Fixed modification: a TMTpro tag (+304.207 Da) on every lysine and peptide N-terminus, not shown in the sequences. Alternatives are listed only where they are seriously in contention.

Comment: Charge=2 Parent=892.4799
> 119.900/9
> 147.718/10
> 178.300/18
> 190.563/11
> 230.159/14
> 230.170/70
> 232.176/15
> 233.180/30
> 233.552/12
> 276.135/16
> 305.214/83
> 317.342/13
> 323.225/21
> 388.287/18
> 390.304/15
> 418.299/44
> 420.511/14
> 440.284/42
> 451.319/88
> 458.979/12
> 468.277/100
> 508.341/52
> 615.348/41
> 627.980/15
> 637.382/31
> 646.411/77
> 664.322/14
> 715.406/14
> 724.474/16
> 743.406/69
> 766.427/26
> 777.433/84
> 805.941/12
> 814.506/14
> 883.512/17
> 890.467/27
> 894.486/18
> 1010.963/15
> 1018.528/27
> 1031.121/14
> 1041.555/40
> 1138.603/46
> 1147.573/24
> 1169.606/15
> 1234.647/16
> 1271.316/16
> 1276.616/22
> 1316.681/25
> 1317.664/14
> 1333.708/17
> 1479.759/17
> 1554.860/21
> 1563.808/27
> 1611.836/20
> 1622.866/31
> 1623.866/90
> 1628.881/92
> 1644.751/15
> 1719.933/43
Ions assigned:
ion	m/z
y_1 +K	451.319
y_2 +G	508.341
y_3 +E	637.382
y_4 +E	766.427
y_5 +Q	894.486
y_6 +F	1041.555
y_7 +Q	1169.606
y_8 +F	1316.681
b_1 +Y	468.277
b_2 +F	615.348
b_3 +Q	743.406
b_4 +F	890.467
b_5 +Q	1018.528
b_6 +E	1147.573
b_7 +E	1276.616
a_1	440.284
a_3	715.406
cleaved tag	305.214
Proposed peptides:
1) YFQFQEEGK | 99%
Chemical formula: C71[13C]14H124N14[15N]4O23; Calculated monoisotopic mass: 1782.9438 Da; Matched intensity: 41%; Protein: Actin-related protein 2/3 complex subunit 2 (Arpc2, Q9CVB6); Residues: 128-136

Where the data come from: Sample organism: Mus musculus. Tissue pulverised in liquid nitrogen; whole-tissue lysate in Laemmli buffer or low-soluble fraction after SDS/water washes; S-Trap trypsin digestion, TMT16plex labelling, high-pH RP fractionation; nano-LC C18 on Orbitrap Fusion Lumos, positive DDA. The sample: strain: C57BL/6J; genotype: wild type; mixed in run: ages 6, 15, 24 and 30 months. The protease here was trypsin. Acquisition was done on Orbitrap Fusion Lumos.